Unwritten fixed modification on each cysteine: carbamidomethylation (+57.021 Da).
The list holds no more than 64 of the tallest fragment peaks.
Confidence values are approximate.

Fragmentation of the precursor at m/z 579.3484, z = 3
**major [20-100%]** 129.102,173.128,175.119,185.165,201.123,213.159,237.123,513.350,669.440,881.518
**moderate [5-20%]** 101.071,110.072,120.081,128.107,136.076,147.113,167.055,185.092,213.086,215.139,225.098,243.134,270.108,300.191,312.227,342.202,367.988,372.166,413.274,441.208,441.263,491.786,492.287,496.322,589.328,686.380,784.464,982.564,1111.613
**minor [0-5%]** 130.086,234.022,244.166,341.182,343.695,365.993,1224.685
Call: TVVIVIETPDGVPIKR
Match probability: 99%
Other contenders: none
Modified residues: none
Elemental formula: C79H138N20O23
Explained intensity: 73%
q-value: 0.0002
Source protein: Complement C3 (C3, P01026)
Taxon: Rattus norvegicus
Precursor neutral mass: 1735.023 Da
Residues the ladder does not order: T1-V2, G11-V12, P13-K15
Assigned peaks:
| m/z | ion |
|---|---|
| 173.13 | a2 |
| 175.12 | y1 |
| 185.09 | int PD-CO |
| 185.17 | int VI-CO |
| 201.12 | b2 |
| 213.09 | int PD |
| 213.16 | int VI |
| 215.14 | int IE-CO |
| 243.13 | int IE |
| 270.11 | int PDG |
| 300.19 | b3 |
| 312.23 | int VVI |
| 342.20 | int VIE |
| 413.27 | b4 |
| 441.26 | y8^2 |
| 491.79 | y9^2 |
| 492.29 | y9^2+i |
| 496.32 | y4-NH3 |
| 513.35 | y4 |
| 669.44 | y6 |
| 784.46 | y7 |
| 881.52 | y8 |
| 982.56 | y9 |
| 1111.61 | y10 |
| 1224.69 | y11 |

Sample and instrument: The sample was sourced from Rattus norvegicus. Sample conditions: method: nanoLC-MS/MS, data-dependent acquisition, label-free. Digestion: trypsin.